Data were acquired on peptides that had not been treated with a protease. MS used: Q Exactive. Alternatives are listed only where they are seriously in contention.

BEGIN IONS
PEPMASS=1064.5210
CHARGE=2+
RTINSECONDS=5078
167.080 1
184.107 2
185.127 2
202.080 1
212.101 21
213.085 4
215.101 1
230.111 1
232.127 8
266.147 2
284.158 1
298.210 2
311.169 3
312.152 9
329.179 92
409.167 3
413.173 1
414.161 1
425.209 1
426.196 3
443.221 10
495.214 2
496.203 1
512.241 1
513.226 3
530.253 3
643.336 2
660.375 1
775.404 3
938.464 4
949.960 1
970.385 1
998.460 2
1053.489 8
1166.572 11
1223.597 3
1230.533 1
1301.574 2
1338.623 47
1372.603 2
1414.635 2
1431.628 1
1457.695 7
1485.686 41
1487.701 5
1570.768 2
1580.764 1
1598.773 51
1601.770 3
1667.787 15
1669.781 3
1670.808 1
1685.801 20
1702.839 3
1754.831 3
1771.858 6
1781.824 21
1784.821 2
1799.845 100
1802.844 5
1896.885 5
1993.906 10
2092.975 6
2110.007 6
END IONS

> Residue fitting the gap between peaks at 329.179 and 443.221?
gap=114.042; residue=asparagine (N); residue mass=114.043

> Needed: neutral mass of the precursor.
Subtract 1.00728 from the m/z and multiply the result by 2: 2127.027 Da.

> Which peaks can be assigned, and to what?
{"232.127": "y2", "329.179": "y3", "443.221": "y4", "530.253": "y5", "643.336": "y6", "185.127": "b2", "298.210": "b3", "660.375": "b7", "775.404": "b8", "938.464": "b9", "1053.489": "b10", "1166.572": "b11", "1223.597": "b12", "1338.623": "b13", "1485.686": "b14", "1598.773": "b15", "1685.801": "b16", "1799.845": "b17", "1896.885": "b18", "215.101": "y2-NH3", "311.169": "y3-H2O", "312.152": "y3-NH3", "425.209": "y4-H2O", "426.196": "y4-NH3", "512.241": "y5-H2O", "513.226": "y5-NH3", "1580.764": "b15-H2O", "1667.787": "b16-H2O", "1781.824": "b17-H2O", "1993.906": "b19-NH3", "1457.695": "a14", "1570.768": "a15", "1771.858": "a17", "184.107": "int. NP-CO", "202.080": "int. SN", "212.101": "int. NP", "413.173": "int. SNPN"}

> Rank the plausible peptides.
ALLAGPHDYDLGDFISNPNV - near certain

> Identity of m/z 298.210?
That peak, m/z 298.210, is b3: the first 3 residues (ALL), charge 1+.

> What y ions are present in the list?
y2, y3, y4, y5 and y6.

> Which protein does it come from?
Neuropeptide-Like Protein (nlp-78, D6VPA4), residues 50 to 69.

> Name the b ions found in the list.
b2, b3, b7, b8, b9, b10, b11, b12, b13, b14, b15, b16, b17 and b18.